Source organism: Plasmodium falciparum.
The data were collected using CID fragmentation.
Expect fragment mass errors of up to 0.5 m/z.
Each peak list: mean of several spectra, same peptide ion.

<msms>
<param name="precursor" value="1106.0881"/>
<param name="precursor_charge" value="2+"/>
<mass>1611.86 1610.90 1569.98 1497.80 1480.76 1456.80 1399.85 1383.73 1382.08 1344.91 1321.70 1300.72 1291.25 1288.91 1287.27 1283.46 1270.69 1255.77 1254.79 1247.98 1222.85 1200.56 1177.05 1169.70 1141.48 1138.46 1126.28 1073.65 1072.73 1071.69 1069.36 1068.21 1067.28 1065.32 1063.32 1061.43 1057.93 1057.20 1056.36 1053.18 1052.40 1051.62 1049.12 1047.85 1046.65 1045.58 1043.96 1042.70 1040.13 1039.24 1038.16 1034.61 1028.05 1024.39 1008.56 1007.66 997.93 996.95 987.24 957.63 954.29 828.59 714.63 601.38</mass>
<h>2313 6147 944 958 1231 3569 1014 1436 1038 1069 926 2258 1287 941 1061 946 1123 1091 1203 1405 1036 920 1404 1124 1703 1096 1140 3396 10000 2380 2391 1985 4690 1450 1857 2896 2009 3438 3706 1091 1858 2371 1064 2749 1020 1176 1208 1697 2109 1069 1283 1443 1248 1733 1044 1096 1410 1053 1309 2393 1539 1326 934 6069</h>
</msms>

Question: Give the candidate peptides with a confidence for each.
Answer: IAEEAGAIGVMVLENIPSELR
Match probability: 99%

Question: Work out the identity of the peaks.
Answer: 1610.90 = b_16, 601.38 = y_5, 1456.80 = y_13, 957.63 = y_8, 1611.86 = b_16 M+1, 1300.72 = y_11, 1042.70 = b_11, 1383.73 = b_14, 828.59 = y_7, 1480.76 = b_15-NH3, 1254.79 = b_13, 1169.70 = y_10, 1255.77 = b_13 M+1, 1399.85 = y_12, 1497.80 = b_15, 1569.98 = y_14

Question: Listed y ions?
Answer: y5, y7, y8, y10, y11, y12, y13 and y14.

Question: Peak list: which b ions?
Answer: b11, b13, b14, b15 and b16.

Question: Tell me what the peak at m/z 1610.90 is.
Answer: The ion observed at m/z 1610.90 is b_16. It represents the first 16 residues (IAEEAGAIGVMVLENI), charge 1+.

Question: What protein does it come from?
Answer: Pyridoxal 5'-phosphate synthase subunit Pdx1 (pdx1, C6KT50), residues 35 to 55.